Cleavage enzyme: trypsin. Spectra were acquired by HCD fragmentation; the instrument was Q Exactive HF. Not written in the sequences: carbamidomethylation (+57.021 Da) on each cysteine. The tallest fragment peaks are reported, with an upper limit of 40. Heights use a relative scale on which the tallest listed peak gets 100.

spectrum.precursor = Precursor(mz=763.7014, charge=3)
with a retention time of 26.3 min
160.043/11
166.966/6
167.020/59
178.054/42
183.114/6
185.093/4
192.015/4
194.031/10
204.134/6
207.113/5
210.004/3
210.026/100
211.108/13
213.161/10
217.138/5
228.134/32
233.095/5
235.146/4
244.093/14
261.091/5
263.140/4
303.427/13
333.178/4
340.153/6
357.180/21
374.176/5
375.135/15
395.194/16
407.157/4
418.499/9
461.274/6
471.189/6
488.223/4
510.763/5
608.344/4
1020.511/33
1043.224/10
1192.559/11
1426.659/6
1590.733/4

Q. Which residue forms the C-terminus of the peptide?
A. The residue is lysine (K).

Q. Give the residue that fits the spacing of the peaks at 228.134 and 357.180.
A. They sit 129.046 apart, and that matches glutamate (E) (residue mass 129.043).

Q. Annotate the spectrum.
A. y2 204.134, b2-NH3 211.108, b2 228.134, y3 333.178, b3-NH3 340.153, b3 357.180, internal-EMI 374.176, internal-NEM 375.135, internal-SFGD 407.157, y4 461.274, b4-NH3 471.189, b4 488.223, y9 2+ 510.763, y5 608.344, y9 1020.511, y11 1192.559, y13 1426.659

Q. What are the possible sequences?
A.
  LNEMIVYSFGDPSNNFKEGK - very strong, 99%